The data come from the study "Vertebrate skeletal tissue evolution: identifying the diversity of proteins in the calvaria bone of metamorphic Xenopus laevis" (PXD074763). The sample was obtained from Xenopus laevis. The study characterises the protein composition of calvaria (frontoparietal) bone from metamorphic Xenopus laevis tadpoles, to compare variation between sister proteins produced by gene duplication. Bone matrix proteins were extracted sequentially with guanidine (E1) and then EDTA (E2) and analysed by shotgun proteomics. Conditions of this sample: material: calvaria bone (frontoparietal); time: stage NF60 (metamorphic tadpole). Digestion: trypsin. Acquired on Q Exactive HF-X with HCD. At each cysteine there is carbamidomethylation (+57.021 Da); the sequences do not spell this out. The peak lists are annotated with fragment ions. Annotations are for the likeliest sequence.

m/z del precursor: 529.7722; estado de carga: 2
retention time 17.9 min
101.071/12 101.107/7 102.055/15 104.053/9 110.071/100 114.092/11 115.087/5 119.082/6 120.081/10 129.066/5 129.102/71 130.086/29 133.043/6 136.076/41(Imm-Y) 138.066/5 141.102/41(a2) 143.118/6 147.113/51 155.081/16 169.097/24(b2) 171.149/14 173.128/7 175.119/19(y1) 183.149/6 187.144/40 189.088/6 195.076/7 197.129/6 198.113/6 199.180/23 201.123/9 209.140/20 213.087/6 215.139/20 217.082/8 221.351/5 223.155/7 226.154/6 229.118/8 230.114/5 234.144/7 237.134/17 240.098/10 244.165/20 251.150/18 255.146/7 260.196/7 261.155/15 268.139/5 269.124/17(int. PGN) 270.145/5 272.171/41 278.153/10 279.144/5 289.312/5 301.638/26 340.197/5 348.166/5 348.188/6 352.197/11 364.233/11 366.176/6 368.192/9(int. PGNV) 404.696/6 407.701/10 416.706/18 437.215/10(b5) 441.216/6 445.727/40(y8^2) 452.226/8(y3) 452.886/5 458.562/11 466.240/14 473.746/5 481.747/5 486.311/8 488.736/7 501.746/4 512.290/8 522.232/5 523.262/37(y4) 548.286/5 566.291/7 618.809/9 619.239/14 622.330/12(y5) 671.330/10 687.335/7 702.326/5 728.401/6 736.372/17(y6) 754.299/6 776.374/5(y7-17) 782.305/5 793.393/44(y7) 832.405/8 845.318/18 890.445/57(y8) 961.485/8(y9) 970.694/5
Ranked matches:
- PAPGNVANYR 99%
Mods: none; Monoisotopic mass: 1057.5305 Da; Precursor mass error: -0.6 ppm; Share of listed intensity explained: 28%; Backbone bonds with an ion: 8 of 9; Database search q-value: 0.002; Neutral mass: 1057.530 Da; Order not fixed by the main ion series: N8-Y9